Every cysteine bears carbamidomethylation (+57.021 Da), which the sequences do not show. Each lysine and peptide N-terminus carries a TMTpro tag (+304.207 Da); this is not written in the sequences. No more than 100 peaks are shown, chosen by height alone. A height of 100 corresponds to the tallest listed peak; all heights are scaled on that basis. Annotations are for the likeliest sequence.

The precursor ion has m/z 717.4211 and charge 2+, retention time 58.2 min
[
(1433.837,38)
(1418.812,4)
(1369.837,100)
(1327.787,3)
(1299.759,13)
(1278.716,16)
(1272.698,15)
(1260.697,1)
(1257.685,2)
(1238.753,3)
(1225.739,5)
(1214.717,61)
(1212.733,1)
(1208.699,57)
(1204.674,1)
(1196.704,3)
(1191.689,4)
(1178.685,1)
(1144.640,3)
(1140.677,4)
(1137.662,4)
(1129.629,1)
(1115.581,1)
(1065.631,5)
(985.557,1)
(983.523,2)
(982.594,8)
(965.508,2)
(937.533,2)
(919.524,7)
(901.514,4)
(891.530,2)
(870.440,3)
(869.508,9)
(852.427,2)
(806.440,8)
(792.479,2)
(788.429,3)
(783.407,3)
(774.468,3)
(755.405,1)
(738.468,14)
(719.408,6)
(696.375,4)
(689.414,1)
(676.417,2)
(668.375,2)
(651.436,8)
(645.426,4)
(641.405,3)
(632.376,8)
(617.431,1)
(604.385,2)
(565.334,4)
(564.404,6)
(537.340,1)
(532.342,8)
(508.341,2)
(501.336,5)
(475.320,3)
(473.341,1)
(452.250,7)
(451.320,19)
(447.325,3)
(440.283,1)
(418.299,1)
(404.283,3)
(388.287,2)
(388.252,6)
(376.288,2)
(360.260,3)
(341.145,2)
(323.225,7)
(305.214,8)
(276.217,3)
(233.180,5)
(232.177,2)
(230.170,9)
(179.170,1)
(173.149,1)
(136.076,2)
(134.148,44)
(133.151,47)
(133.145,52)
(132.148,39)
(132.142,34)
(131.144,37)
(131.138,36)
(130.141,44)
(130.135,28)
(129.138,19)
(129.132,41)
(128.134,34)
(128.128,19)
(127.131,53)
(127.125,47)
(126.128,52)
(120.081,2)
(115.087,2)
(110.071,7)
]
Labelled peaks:
ion	m/z
y(1)+ +K	451.320
y(2)+ +I	564.404
y(3)+ +S	651.436
y(4)+ +S	738.468
y(5)+ +M	869.508
y(6)+ +L	982.594
b(1)+ +M[+15.9949]	452.250
b(2)+ +L	565.334
b(3)+ +M	696.375
b(4)+ +S	783.407
b(5)+ +S	870.440
b(6)+ +I	983.523
b(2)-CH4SO+	501.336
b(3)-CH4SO+	632.376
b(4)-CH4SO+	719.408
b(5)-CH4SO+	806.440
b(5)-H2O+	852.427
b(6)-CH4SO+	919.524
b(6)-H2O+	965.508
a(2)+	537.340
a(3)+	668.375
precursor+	1433.837
whole tag	305.214
tag reporter	126.128
tag reporter	127.125
tag reporter	127.131
tag reporter	128.128
tag reporter	128.134
tag reporter	129.132
tag reporter	129.138
tag reporter	130.135
tag reporter	130.141
tag reporter	131.138
tag reporter	131.144
tag reporter	132.142
tag reporter	132.148
tag reporter	133.145
tag reporter	133.151
tag reporter	134.148
What it could be:
#1 M[+15.9949]LMSSIK	confident
Monoisotopic mass: 1432.8279 Da; Precursor mass error: -0.2 ppm; Explained intensity: 66%; Backbone bonds with an ion: 6 of 6; Precursor neutral mass: 1432.828 Da; Residues whose order the peaks leave open: none

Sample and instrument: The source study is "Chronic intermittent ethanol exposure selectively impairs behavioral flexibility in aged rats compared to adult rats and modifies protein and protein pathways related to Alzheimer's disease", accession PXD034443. The specimen is from Rattus norvegicus. Sample details: material: hippocampus; time: young adult (8 weeks old at start); tmt mix: ethanol gavage and water gavage rats; fraction: 16. Peptides were generated by digestion with trypsin. Recorded on Q Exactive HF.